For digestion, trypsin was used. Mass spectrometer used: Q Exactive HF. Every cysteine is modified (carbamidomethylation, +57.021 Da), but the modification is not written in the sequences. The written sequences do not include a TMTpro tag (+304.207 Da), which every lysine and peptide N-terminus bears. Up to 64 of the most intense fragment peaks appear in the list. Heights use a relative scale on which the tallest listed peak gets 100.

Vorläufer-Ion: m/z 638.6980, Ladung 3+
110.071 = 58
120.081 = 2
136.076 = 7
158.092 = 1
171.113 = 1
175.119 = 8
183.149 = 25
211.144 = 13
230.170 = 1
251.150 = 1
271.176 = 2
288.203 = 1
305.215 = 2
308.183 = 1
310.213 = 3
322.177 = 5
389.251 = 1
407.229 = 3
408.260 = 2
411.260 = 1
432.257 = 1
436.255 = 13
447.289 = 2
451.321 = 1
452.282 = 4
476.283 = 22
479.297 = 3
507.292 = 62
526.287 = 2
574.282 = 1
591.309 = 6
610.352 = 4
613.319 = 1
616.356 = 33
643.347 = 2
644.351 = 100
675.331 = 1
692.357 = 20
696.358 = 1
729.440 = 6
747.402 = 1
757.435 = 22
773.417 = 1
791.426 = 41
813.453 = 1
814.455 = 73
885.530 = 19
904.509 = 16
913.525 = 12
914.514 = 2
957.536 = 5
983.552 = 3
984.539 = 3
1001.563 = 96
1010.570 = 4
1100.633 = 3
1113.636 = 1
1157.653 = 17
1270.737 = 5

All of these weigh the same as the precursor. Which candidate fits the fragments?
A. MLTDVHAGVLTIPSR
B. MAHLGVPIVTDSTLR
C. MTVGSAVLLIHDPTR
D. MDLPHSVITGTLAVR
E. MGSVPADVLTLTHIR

B, sequence MAHLGVPIVTDSTLR.

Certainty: 99%
Identified fragments:
175.119: y1+ +R
288.203: y2+ +L
389.251: y3+ +T
476.283: y4+ +S
591.309: y5+ +D
692.357: y6+ +T
791.426: y7+ +V
904.509: y8+ +I
1001.563: y9+ +P
1100.633: y10+ +V
1157.653: y11+ +G
1270.737: y12+ +L
436.255: b1+ +M
507.292: b2+ +A
644.351: b3+ +H
757.435: b4+ +L
814.455: b5+ +G
913.525: b6+ +V
1010.570: b7+ +P
158.092: y1-NH3+
271.176: y2-NH3+
574.282: y5-NH3+
675.331: y6-NH3+
773.417: y7-H2O+
983.552: y9-H2O+
984.539: y9-NH3+
408.260: a1+
479.297: a2+
616.356: a3+
729.440: a4+
885.530: a6+
171.113: internal LG
183.149: internal PI-CO
211.144: internal PI
251.150: internal HL
310.213: internal VPI
411.260: internal PIVT
526.287: internal PIVTD
613.319: internal PIVTDS
110.071: immonium H
305.215: intact tag